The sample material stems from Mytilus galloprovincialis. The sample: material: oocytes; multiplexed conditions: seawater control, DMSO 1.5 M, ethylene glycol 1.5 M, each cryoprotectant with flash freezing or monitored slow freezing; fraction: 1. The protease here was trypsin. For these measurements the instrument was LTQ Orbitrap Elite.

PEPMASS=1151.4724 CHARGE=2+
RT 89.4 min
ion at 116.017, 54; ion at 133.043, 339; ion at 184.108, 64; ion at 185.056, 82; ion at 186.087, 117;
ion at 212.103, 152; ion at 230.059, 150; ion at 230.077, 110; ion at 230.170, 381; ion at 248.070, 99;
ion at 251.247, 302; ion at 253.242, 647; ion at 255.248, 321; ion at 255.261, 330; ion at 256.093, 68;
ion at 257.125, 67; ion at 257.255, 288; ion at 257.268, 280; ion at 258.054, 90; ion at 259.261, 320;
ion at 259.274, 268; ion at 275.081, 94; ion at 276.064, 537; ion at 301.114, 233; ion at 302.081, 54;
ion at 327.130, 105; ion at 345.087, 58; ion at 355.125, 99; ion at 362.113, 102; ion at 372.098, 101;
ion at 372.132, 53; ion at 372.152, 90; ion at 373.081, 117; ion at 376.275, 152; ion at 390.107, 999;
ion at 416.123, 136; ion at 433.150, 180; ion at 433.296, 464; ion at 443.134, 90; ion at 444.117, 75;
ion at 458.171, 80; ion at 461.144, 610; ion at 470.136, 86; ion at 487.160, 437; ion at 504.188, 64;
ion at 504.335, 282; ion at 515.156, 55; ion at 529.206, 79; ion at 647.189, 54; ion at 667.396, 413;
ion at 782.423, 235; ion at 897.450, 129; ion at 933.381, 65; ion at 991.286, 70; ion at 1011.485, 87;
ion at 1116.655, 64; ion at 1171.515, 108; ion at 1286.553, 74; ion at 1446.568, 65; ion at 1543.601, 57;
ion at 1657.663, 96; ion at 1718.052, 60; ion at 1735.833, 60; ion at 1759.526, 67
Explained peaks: 376.28 is y1 +K[TMT6plex] | 433.30 is y2 +G | 504.34 is y3 +A | 667.40 is y4 +Y | 782.42 is y5 +D | 897.45 is y6 +D | 1011.49 is y7 +N | 1171.52 is y8 +C[Carbamidomethyl] | 1286.55 is y9 +D | 1446.57 is y10 +C[Carbamidomethyl] | 1657.66 is y12 +PN | 276.06 is b2 +C[Carbamidomethyl]D | 390.11 is b3 +N | 461.14 is b4 +A | 1543.60 is y11-17 | 258.05 is b2-18 | 372.10 is b3-18 | 373.08 is b3-17 | 443.13 is b4-18 | 444.12 is b4-17 | 515.16 is b5-17 | 133.04 is a1 | 248.07 is a2 | 362.11 is a3 | 433.15 is a4 | 184.11 is PN-28 internal | 186.09 is NA internal | 212.10 is PN internal | 230.08 is DN internal | 257.13 is NAA internal | 275.08 is NC[Carbamidomethyl] internal | 301.11 is DNA internal | 372.13 is PNC[Carbamidomethyl] internal | 372.15 is DNAA internal | 487.16 is PNC[Carbamidomethyl]D internal | 647.19 is PNC[Carbamidomethyl]DC[Carbamidomethyl] internal | 230.17 is intact tag
Rank 1: C[Carbamidomethyl]DNAALPNC[Carbamidomethyl]DC[Carbamidomethyl]NDDYAGK[TMT6plex] (confident, 99%)
PTMs: carbamidomethylation on C1, carbamidomethylation on C9, carbamidomethylation on C11 and a TMT 6/10/11-plex tag on K18
Intensity explained: 64%
Bond coverage: 14 of 17
Protein match: Uncharacterized protein (MGAL_10B058600, A0A8B6F3H4)
Neutral mass: 2300.930 Da
Residues the ladder does not order: C1-D2, A5-L6, P7-N8